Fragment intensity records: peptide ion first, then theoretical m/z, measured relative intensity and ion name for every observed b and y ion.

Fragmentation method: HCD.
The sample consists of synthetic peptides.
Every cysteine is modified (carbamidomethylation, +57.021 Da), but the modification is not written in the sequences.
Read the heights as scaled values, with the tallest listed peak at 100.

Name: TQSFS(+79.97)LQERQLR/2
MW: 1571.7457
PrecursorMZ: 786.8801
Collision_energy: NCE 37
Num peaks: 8
175.119 100 y1
230.114 90 b2
288.203 81 y2
317.146 29 b3
415.236 12 y6^2+
416.262 29 y3
471.778 35 y7^2+
572.363 22 y4

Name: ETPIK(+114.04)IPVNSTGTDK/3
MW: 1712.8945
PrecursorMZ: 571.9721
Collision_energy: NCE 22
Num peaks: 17
147.113 3 y1
231.098 17 b2
361.669 4 y7^2+
420.209 2 y4
459.730 43 y9^2+
516.272 11 y10^2+
521.257 3 y5
608.289 8 y6
637.341 16 y11^2+
683.372 2 b5
693.883 5 y12^2+
722.332 32 y7
742.409 100 y13^2+
792.933 2 y14^2+
821.400 8 y8
918.453 35 y9
1031.537 3 y10

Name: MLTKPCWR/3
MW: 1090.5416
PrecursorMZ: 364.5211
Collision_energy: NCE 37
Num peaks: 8
175.119 15 y1
309.644 7 y4^2+
361.198 10 y2
373.692 2 y5^2+
521.229 15 y3
618.282 100 y4
746.377 8 y5
847.424 5 y6

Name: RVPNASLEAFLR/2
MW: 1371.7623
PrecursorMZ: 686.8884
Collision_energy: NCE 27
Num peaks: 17
175.119 88 y1
256.177 25 b2
288.203 12 y2
418.237 12 y7^2+
434.238 21 b8^2+
467.272 8 b4
469.756 25 b9^2+
506.309 100 y4
543.291 8 b10^2+
559.304 33 y10^2+
738.426 12 b7
867.468 71 b8
938.505 38 b9
1085.574 33 b10
1117.600 58 y10
1198.658 54 b11
1216.668 38 y11

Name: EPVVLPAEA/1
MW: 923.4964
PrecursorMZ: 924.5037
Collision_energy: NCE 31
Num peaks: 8
219.098 11 y2
227.103 4 b2
290.135 6 y3
326.171 26 b3
387.187 100 y4
425.239 66 b4
500.271 32 y5
538.324 33 b5

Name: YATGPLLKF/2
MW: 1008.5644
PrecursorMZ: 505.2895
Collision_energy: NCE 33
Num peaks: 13
166.086 29 y1
235.108 83 b2
294.181 72 y2
309.205 21 y5^2+
336.155 9 b3
337.715 5 y6^2+
388.239 2 y7^2+
407.265 28 y3
520.349 7 y4
617.402 36 y5
674.424 42 y6
775.471 100 y7
846.508 52 y8

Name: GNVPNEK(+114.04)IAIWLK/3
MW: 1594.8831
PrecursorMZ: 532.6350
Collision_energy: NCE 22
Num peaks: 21
147.113 3 y1
172.072 24 b2
260.197 2 y2
271.140 11 b3
315.702 2 y5^2+
368.193 1 b4
372.244 2 y6^2+
427.212 3 b7^2+
446.276 3 y3
483.754 2 b8^2+
493.313 3 y7^2+
519.272 2 b9^2+
557.835 1 y8^2+
559.360 7 y4
611.278 2 b6
614.856 3 y9^2+
630.397 22 y5
663.382 100 y10^2+
712.917 19 y11^2+
743.481 11 y6
853.416 5 b7

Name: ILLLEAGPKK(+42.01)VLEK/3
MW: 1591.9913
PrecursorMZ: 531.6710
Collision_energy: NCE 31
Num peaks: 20
147.113 6 y1
227.175 26 b2
276.155 5 y2
340.259 3 b3
389.239 4 y3
442.284 1 y7^2+
470.795 3 y8^2+
488.308 2 y4
506.314 13 y9^2+
570.835 17 y10^2+
627.377 34 y11^2+
658.413 2 y5
683.919 100 y12^2+
740.461 38 y13^2+
883.561 5 y7
940.583 9 y8
1011.620 8 y9
1140.662 7 y10
1204.766 2 b11
1253.746 2 y11

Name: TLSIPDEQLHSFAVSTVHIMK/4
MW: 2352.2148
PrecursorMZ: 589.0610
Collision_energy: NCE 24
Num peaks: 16
215.139 22 b2
278.153 1 y2
302.171 7 b3
408.226 1 y7^2+
528.296 2 y4
627.365 1 y5
646.996 100 y17^3+
684.691 5 y18^3+
713.702 3 y19^3+
728.412 1 y6
815.444 5 y7
863.951 2 y15^2+
914.513 2 y8
921.464 2 y16^2+
969.991 29 y17^2+
985.550 1 y9

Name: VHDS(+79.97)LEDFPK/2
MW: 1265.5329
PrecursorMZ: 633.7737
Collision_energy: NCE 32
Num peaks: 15
147.113 15 y1
237.135 72 b2
244.166 100 y2
352.162 18 b3
391.234 43 y3
506.261 14 y4
519.160 2 b4
584.240 69 y9^2+
635.304 9 y5
748.388 9 y6
761.287 6 b6
876.313 24 b7
915.386 9 y7
1023.382 10 b8
1030.413 12 y8

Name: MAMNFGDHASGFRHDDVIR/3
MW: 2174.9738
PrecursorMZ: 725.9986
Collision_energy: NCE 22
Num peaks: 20
175.119 6 y1
203.085 24 b2
334.125 6 b3
387.271 10 y3
448.168 8 b4
502.298 6 y4
595.237 8 b5
601.307 6 y10^2+
636.826 8 y11^2+
705.355 37 y12^2+
711.806 4 b13^2+
762.869 12 y13^2+
791.379 100 y14^2+
837.849 6 b15^2+
864.914 57 y15^2+
895.362 12 b16^2+
921.935 59 y16^2+
987.455 57 y17^2+
1001.438 6 b18^2+
1022.974 22 y18^2+

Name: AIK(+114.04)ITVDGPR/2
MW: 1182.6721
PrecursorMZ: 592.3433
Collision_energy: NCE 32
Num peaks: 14
175.119 11 y1
185.128 7 b2
272.172 3 y2
329.193 63 y3
427.266 30 b3
444.220 12 y4
500.283 37 y8^2+
540.350 6 b4
543.289 16 y5
556.825 9 y9^2+
644.336 100 y6
757.420 100 y7
855.493 3 b7
999.558 61 y8

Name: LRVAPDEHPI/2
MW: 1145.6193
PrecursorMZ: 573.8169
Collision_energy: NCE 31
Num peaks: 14
229.155 100 y2
270.192 2 b2
366.214 3 y3
440.298 4 b4
459.743 28 b8^2+
495.256 7 y4
508.270 5 b9^2+
517.275 12 y9^2+
652.378 40 b6
707.336 3 y6
778.373 1 y7
781.420 54 b7
877.441 2 y8
918.479 63 b8

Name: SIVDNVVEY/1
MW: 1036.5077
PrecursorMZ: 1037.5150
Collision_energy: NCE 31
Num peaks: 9
182.081 12 y1
201.123 78 b2
300.192 40 b3
410.192 16 y3
415.219 37 b4
529.262 55 b5
628.330 100 b6
727.398 5 b7
856.441 3 b8